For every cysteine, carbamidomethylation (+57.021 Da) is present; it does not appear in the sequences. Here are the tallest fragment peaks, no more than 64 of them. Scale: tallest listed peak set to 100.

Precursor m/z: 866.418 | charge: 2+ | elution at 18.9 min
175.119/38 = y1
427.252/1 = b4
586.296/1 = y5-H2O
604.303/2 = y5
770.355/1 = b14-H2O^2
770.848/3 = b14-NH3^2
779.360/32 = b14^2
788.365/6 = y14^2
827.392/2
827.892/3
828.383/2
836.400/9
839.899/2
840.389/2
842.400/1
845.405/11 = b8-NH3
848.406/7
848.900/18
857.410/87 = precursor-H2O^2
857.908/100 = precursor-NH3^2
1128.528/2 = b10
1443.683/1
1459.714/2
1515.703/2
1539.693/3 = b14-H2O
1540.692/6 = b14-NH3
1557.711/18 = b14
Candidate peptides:
#1 RGGRQGSYHEQSVDR, probability 0.90
Calculated mass: 1730.8197 Da
Intensity explained: 86%
Cleavages seen: 4 of 14
Protein's organism: Homo sapiens
Measured neutral mass: 1730.821 Da

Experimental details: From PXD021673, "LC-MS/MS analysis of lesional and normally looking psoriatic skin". The sample derives from Homo sapiens. Label-free proteomics of skin biopsies comparing lesional and normally looking (uninvolved) skin of plaque psoriasis patients with skin of healthy volunteers. Each patient gave a paired lesional and uninvolved biopsy; volunteers gave one biopsy each (5 per group). Differentially expressed proteins were examined for metabolic changes and estrogen-responsive proteins. Punch biopsies homogenised in liquid nitrogen, SDC lysis with TCEP/chloroacetamide, trypsin digestion, SDB-RPS StageTip cleanup; nano-LC on C18 column (55 min gradient), Q Exactive Plus DDA with HCD, label-free MaxQuant quantification. Experimental condition: material: healthy skin; clinical group: healthy volunteer. Digestion: trypsin. The peptide ions were fragmented by HCD.